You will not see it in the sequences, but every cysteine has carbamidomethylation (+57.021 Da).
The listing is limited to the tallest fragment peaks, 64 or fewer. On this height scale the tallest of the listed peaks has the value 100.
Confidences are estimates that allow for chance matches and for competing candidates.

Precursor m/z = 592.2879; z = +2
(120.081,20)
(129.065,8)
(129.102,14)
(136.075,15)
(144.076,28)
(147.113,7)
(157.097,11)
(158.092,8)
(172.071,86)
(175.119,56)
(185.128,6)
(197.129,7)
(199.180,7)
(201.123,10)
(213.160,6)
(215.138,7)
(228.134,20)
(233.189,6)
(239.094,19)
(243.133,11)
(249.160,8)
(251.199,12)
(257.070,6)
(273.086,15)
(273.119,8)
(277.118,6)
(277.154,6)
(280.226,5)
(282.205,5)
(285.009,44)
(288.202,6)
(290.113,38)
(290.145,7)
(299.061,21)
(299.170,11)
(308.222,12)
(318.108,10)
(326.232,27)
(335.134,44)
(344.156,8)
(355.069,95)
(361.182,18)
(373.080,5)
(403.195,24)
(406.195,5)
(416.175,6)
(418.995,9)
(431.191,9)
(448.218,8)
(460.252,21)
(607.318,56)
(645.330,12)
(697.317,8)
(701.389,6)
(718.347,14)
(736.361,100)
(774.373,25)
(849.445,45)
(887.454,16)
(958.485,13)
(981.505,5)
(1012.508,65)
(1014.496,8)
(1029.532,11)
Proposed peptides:
  [+43.0058]-QYIEFVADR: almost certain, 99%
Mods: carbamylation on the N-terminus
Precursor mass error: -4.8 ppm
Backbone bonds with an ion: 8 of 8
Measured neutral mass: 1182.561 Da
Order not fixed by the main ion series: none
Ions assigned:
y6: 736.361
b1: 172.071
y8: 1012.508
y1: 175.119
y5: 607.318
y7: 849.445
b2: 335.134
a1: 144.076
y4: 460.252
imm. F: 120.081
y3: 361.182
imm. Y: 136.075
y6-H2O: 718.347
internal IE: 243.133
b2-NH3: 318.108
b3-NH3: 431.191
internal YI-CO: 249.160
y1-NH3: 158.092
y3-NH3: 344.156
b3: 448.218
y2-NH3: 273.119
internal IE-CO: 215.138
y2: 290.145
internal EF: 277.118
internal YI: 277.154
internal YIE: 406.195

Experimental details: The sample material stems from Homo sapiens. Recorded for this sample: run type: fraction series; strain: HEK293; material: cells; dose: 250 µg peptide; fraction: 01. The peptides come from proteins digested with trypsin. Precursors were fragmented using HCD.